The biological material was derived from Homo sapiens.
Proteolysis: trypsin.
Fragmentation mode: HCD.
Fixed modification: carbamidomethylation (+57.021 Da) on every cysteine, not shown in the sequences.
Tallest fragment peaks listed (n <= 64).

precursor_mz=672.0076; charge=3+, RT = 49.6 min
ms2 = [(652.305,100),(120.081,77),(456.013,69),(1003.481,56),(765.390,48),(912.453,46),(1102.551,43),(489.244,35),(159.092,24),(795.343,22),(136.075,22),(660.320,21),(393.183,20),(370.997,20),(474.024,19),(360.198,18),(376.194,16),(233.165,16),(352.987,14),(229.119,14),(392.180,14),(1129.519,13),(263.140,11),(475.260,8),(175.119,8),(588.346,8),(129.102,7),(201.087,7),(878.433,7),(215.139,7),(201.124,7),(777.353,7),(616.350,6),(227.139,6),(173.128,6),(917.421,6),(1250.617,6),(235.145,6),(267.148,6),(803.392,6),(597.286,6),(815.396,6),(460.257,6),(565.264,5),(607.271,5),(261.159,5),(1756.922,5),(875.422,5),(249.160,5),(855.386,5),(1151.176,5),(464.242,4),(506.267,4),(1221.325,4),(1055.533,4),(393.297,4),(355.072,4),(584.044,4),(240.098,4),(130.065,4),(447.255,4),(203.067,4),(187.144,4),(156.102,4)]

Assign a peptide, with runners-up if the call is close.
[+42.0106]-LAPAHVDEQVFLYENAR (confidence 99%)

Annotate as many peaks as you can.
175.12 is y1+ | 360.20 is y3+ | 489.24 is y4+ | 652.31 is y5+ | 765.39 is y6+ | 912.45 is y7+ | 506.27 is y8++ | 156.10 is b1+ | 227.14 is b2+ | 875.42 is b8+ | 1003.48 is b9+ | 1102.55 is b10+ | 1250.62 is y10-H2O+ | 233.17 is internal-FL-CO | 261.16 is internal-FL | 120.08 is Imm-F | 136.08 is Imm-Y

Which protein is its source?
E3 SUMO-protein ligase ZBED1 (ZBED1, O96006), residues 636 to 652.

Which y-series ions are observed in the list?
y1, y3, y4, y5, y6, y7 and y8.

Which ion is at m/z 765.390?
m/z 765.390 is assigned as y6+, that is, the last 6 residues (LYENAR), charge 1+.

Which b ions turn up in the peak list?
b1, b2, b8, b9 and b10.